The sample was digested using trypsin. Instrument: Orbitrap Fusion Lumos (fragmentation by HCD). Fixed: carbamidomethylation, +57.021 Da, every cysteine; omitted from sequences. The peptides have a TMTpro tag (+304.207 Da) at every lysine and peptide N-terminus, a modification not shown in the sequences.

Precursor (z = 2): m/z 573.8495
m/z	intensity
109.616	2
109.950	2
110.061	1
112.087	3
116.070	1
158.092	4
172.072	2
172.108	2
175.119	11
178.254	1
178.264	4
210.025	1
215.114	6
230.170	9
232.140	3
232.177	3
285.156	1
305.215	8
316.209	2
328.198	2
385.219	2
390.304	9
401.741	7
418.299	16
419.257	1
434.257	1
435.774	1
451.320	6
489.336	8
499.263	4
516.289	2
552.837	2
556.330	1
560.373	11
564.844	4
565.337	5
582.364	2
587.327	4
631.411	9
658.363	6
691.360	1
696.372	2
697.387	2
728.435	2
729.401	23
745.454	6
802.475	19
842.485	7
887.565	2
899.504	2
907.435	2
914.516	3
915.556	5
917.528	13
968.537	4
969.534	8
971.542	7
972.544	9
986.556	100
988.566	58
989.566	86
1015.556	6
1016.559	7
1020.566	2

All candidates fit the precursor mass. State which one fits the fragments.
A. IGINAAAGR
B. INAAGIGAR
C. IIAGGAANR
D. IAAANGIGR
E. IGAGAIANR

D
b and y ions matched to peaks: 5 for A, 3 for B, 3 for C, 13 for D and 3 for E.

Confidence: 99%
Fragment ions:
* 112.087 = Imm-R-NH3
* 158.092 = y1-NH3
* 175.119 = y1
* 215.114 = y2-NH3
* 232.140 = y2
* 285.156 = int NGI
* 305.215 = intact tag
* 328.198 = y3-NH3
* 385.219 = y4-NH3
* 390.304 = a1
* 418.299 = b1
* 489.336 = b2
* 499.263 = y5-NH3
* 516.289 = y5
* 560.373 = b3
* 564.844 = precursor-H2O²⁺
* 565.337 = precursor-NH3²⁺
* 587.327 = y6
* 631.411 = b4
* 658.363 = y7
* 729.401 = y8
* 745.454 = b5
* 802.475 = b6
* 887.565 = a7
* 915.556 = b7